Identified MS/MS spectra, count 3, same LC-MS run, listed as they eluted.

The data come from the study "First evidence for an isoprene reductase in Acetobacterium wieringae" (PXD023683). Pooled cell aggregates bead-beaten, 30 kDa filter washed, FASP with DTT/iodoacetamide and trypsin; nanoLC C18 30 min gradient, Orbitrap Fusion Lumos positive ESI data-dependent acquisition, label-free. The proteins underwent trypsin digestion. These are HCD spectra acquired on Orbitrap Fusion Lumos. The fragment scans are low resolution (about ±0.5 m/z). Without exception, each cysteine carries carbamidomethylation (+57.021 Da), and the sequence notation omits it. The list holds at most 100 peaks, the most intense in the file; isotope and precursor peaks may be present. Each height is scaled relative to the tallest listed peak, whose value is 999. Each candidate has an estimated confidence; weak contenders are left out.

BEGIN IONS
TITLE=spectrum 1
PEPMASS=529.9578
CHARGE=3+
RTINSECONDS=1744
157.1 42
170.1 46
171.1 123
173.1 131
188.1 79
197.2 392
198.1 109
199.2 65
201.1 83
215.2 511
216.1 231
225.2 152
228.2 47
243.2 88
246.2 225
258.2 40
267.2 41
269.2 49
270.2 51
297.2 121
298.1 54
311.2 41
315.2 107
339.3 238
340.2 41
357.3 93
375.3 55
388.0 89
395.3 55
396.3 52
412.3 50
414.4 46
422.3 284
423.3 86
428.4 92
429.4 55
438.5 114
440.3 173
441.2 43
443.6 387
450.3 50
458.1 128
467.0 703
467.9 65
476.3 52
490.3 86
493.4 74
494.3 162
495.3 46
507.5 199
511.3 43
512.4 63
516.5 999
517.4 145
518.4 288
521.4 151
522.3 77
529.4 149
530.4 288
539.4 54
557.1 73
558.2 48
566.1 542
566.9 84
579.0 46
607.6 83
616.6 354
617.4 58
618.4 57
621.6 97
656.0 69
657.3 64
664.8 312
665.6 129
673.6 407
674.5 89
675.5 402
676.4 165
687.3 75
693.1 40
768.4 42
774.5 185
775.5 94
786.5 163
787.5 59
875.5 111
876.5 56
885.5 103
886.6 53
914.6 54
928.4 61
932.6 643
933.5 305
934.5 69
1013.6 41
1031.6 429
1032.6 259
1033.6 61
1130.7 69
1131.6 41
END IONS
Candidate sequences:
1. ELNTVVGTVGKDEVK, 0.99
Chemical formula: C68H118N18O25 | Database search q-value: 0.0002 | Precursor neutral mass: 1586.852 Da | Residues whose order the peaks leave open: E1-L2, G10-K11, V14-K15
Fragment assignments: y2+ at 246.2; y3+ at 375.3; y4+ at 490.3; y6+ at 675.5; y7+ at 774.5; y7++ at 388.0; y8+ at 875.5; y8++ at 438.5; y9+ at 932.6; y9++ at 467.0; y10+ at 1031.6; y10++ at 516.5; y11+ at 1130.7; y11++ at 566.1; y12++ at 616.6; y13++ at 673.6; b2+ at 243.2; y9-H2O+ at 914.6; y10-H2O+ at 1013.6; y10-H2O++ at 507.5; b2-H2O+ at 225.2; b3-H2O+ at 339.3; b4-H2O+ at 440.3; b5-H2O+ at 539.4; a2+ at 215.2; b12++ or y12-H2O++ at 607.6; y6+ 13C at 676.4; y7+ 13C at 775.5; y8+ 13C at 876.5; y9+ 13C at 933.5; y10+ 13C at 1032.6; y11+ 13C at 1131.6

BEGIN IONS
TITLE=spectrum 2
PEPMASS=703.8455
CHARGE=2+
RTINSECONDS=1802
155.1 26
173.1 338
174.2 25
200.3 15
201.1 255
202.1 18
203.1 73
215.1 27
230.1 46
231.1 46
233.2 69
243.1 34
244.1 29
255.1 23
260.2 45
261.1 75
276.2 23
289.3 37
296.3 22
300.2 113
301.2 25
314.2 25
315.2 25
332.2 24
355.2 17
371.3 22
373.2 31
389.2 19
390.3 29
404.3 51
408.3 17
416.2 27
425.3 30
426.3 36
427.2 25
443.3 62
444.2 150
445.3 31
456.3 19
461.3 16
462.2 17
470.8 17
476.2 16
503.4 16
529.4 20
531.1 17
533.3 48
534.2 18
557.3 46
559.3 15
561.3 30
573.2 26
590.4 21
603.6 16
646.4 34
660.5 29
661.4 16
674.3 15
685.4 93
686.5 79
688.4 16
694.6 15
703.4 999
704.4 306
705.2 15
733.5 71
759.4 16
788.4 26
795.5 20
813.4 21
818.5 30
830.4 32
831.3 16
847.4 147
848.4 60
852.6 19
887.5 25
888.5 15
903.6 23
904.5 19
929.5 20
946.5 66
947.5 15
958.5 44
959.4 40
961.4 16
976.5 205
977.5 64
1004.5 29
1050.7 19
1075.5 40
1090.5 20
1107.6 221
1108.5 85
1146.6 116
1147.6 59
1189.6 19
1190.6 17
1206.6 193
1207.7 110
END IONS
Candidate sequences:
1. TVVMENSLEDAAK, 0.99
Chemical formula: C58H99N15O23S | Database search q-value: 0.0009 | Precursor neutral mass: 1405.676 Da | Residues whose order the peaks leave open: T1-V2, A11-K13
Fragment assignments: y3+ at 289.3; y4+ at 404.3; y5+ at 533.3; y6+ at 646.4; y7+ at 733.5; y8+ at 847.4; y9+ at 976.5; y10+ at 1107.6; y11+ at 1206.6; b2+ at 201.1; b3+ at 300.2; b6+ at 674.3; y8-NH3+ at 830.4; y9-H2O+ at 958.5; a2+ at 173.1; y5+ 13C at 534.2; y8-NH3+ 13C at 831.3; y8+ 13C at 848.4; y9+ 13C at 977.5; y10+ 13C at 1108.5; y11+ 13C at 1207.7

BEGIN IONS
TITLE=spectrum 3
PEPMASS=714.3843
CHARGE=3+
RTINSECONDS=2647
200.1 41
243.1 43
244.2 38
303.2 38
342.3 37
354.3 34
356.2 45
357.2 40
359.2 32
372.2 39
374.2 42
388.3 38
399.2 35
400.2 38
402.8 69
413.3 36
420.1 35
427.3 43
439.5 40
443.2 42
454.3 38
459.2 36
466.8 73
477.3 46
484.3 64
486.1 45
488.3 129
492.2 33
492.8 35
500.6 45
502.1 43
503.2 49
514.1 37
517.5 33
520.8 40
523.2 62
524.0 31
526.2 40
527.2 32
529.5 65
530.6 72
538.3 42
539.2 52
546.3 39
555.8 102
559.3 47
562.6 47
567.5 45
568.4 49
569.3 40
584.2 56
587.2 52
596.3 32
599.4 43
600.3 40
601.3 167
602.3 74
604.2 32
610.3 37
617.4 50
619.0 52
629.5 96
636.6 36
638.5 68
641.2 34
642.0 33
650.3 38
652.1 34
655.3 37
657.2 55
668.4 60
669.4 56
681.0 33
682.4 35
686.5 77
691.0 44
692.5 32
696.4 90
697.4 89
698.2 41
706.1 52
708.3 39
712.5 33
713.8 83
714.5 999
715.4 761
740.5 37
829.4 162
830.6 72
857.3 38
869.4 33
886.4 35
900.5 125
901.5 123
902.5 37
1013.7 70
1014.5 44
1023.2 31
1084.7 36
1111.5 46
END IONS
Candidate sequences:
1. QVLTMLAENGALADLLNAGAR, 0.99
Chemical formula: C91H157N27O30S | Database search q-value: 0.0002 | Precursor neutral mass: 2140.131 Da | Residues whose order the peaks leave open: Q1-L6, A7-E8, N9-G10, D14-L15, G19-R21
Fragment assignments: y3+ at 303.2; y4+ at 374.2; y5+ at 488.3; y6+ at 601.3; y8+ at 829.4; y9+ at 900.5; y10+ at 1013.7; y11+ at 1084.7; b6+ at 686.5; b8+ at 886.4; b10++ at 529.5; b13++ at 657.2; y7-H2O+ at 696.4; b6-H2O+ at 668.4; b11-H2O++ at 555.8; y6+ 13C at 602.3; y8+ 13C at 830.6; y10+ 13C at 1014.5